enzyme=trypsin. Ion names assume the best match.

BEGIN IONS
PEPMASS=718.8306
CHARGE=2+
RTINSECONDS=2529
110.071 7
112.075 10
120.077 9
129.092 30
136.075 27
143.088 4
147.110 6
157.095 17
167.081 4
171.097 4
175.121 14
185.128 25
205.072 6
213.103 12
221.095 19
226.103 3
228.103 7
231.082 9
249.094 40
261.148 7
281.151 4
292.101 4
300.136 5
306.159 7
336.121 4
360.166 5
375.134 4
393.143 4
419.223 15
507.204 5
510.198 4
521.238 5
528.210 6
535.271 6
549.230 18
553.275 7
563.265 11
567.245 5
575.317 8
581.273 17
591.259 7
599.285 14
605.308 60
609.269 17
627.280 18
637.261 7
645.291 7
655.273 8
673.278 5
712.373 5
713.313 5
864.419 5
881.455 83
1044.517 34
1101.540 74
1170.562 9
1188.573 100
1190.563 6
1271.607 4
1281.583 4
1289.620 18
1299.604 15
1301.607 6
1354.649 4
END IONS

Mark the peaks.
136.075 → immonium Y
175.121 → y(1)
221.095 → a(2)
231.082 → b(2)-H2O
249.094 → b(2)
306.159 → y(2)
336.121 → b(3)
375.134 → b(4)-H2O
393.143 → b(4)
605.308 → y(5)
655.273 → b(6)-CH4SO
881.455 → y(7)
1044.517 → y(8)
1101.540 → y(9)
1170.562 → y(10)-H2O
1188.573 → y(10)
1271.607 → y(11)-H2O
1289.620 → y(11)

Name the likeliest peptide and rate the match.
M(+15.99)TSGYYLGEIMR
Estimated probability: 99%

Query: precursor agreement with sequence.
Calculated m/z: 718.8311; error: -0.6 ppm.

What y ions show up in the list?
y1, y2, y5, y7, y8, y9, y10 and y11.

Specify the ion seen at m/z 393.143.
The peak at m/z 393.143 is b(4): the first 4 residues (MTSG), charge 1+.